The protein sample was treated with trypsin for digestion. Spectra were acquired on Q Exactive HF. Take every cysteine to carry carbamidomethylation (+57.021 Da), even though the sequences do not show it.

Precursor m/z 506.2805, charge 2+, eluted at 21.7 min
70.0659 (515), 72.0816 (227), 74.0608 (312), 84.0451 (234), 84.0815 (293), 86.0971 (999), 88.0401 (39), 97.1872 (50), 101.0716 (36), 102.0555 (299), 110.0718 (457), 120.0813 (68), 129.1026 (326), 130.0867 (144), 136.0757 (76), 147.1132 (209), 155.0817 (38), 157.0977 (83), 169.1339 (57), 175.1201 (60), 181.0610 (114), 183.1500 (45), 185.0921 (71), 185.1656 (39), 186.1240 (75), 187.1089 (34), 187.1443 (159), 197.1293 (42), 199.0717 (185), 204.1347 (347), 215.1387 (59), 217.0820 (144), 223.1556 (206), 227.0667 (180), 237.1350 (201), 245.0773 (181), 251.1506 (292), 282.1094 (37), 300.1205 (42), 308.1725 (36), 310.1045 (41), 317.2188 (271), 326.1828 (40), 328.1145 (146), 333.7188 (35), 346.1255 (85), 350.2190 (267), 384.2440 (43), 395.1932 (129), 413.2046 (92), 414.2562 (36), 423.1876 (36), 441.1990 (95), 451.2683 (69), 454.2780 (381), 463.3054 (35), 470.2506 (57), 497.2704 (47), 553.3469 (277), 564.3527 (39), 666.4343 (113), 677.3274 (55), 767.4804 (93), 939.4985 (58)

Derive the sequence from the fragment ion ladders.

Precursor m/z 506.2805, charge 2+, neutral mass 1010.546 Da.

Stepping through the y ions from the C-terminus, beginning from water plus a proton (19.018):
y1 147.1132: +128.0954 = K
y2 204.1347: +57.0215 = G
y3 317.2188: +113.0841 = L/I
y4 454.2780: +137.0592 = H
y5 553.3469: +99.0689 = V
y6 666.4343: +113.0874 = L/I
y7 767.4804: +101.0461 = T
From the end of the y ladder to the whole peptide (MH+): 244.07 = a gap consistent with D + E, or M(+15.99) + P

b fragments, read from the N-terminus, starting with one proton (1.007):
b2 245.0773: +244.0700 = a gap consistent with D + E, or M(+15.99) + P
b3 346.1255: +101.0482 = T

Result: [gap 244.0700]TLVHLGK, incomplete where a mass is shown. L stands for leucine or isoleucine, which have the same mass.

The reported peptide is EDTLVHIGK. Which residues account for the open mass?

ED accounts for the 244.0700 gap (calc. 244.070).
Total: 1010.540 Da calculated, 1010.546 Da from the precursor.

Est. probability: 99%
Annotation: 86.0971 = imm L/I | 110.0718 = imm H | 454.2780 = y4+ | 204.1347 = y2+ | 129.1026 = y1-H2O+ | 74.0608 = imm T | 102.0555 = a1+ | 84.0815 = imm K-NH3 | 251.1506 = internal-HI | 553.3469 = y5+ | 317.2188 = y3+ | 350.2190 = internal-LVH | 84.0451 = imm E-H2O | 72.0816 = imm V | 147.1132 = y1+ | 223.1556 = internal-HI-CO | 237.1350 = internal-VH | 245.0773 = b2+ | 227.0667 = b2-H2O+ | 187.1443 = internal-TL-CO | 328.1145 = b3-H2O+ | 217.0820 = a2+ | 130.0867 = y1-NH3+ | 666.4343 = y6+ | 441.1990 = b4-H2O+ | 767.4804 = y7+ | 346.1255 = b3+ | 186.1240 = y2-H2O+ | 451.2683 = internal-TLVH | 215.1387 = internal-TL | 677.3274 = b6-H2O+ | 497.2704 = prec-H2O++ | 384.2440 = y7++ | 197.1293 = internal-TL-H2O | 88.0401 = imm D | 308.1725 = internal-HIG | 333.7188 = y6++ | 463.3054 = internal-LVHI | 187.1089 = y2-NH3+